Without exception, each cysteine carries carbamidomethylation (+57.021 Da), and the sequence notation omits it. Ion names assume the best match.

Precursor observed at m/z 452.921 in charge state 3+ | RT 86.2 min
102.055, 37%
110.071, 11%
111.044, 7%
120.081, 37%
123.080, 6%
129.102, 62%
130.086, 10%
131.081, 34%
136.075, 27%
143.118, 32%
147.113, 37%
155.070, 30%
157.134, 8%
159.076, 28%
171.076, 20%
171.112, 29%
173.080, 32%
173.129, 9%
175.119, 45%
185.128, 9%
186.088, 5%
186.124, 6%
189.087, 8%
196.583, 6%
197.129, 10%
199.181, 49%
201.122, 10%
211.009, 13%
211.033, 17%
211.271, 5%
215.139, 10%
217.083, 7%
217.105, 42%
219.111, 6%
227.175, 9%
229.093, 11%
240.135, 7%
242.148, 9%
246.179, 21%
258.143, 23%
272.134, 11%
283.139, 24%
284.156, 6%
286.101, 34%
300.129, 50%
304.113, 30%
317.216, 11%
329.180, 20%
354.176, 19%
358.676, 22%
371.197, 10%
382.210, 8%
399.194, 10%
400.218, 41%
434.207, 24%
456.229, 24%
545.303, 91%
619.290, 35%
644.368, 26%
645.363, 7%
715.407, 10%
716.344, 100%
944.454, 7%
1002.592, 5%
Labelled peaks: 147.11 y1 +K; 246.18 y2 +V; 317.22 y3 +A; 545.30 y6 +GGN; 644.37 y7 +V; 715.41 y8 +A; 159.08 b2 +SA; 258.14 b3 +V; 329.18 b4 +A; 400.22 b5 +A; 129.10 y1-18; 130.09 y1-17; 240.14 b3-18; 382.21 b5-18; 131.08 a2; 229.09 internal-GGN; 242.15 internal-AVA; 300.13 internal-GGNA; 102.06 imm. E
Best match: SAVAAIEAVGGNAVK [firm]
Modified residues: none; Chemical formula: C58H101N17O20; Theoretical neutral mass: 1355.7409 Da; Bond coverage: 10 of 14; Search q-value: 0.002

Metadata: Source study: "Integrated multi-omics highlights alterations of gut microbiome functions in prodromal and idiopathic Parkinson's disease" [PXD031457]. The sample: organism: human gut metagenome; material: feces; clinical group: idiopathic REM sleep behaviour disorder. The peptides result from digestion with trypsin. Mass spectrometer used: Q Exactive HF.